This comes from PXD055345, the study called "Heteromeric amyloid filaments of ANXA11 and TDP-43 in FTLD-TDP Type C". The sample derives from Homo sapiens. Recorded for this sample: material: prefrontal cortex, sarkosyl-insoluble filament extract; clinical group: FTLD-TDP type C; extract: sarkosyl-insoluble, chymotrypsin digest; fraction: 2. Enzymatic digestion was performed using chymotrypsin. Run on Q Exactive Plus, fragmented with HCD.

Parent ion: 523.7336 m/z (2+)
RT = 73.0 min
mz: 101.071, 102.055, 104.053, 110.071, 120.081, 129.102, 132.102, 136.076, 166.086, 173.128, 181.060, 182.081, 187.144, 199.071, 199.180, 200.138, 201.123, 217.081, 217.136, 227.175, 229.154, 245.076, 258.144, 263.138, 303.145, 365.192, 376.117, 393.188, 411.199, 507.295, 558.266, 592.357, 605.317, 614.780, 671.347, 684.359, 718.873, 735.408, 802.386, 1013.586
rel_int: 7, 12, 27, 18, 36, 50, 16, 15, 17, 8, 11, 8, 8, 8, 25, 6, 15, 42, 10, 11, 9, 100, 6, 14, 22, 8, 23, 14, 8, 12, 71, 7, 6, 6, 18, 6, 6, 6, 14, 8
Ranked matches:
1. DEMLPGTHF: 99%
PTMs: none; Monoisotopic mass: 1045.4539 Da; Precursor mass error: -1.2 ppm; Matched intensity: 58%; Bond coverage: 5 of 8; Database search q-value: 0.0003; Taxon: Homo sapiens; Residues whose order the peaks leave open: D1-E2, P5-T7
Annotated peaks:
ion	m/z
imm(E)	102.055
imm(M)	104.053
imm(H)	110.071
imm(F)	120.081
y1	166.086
a2	217.081
b2	245.076
y2	303.145
b3	376.117
int(PGTH)	393.188
y5	558.266
y6	671.347
y7	802.386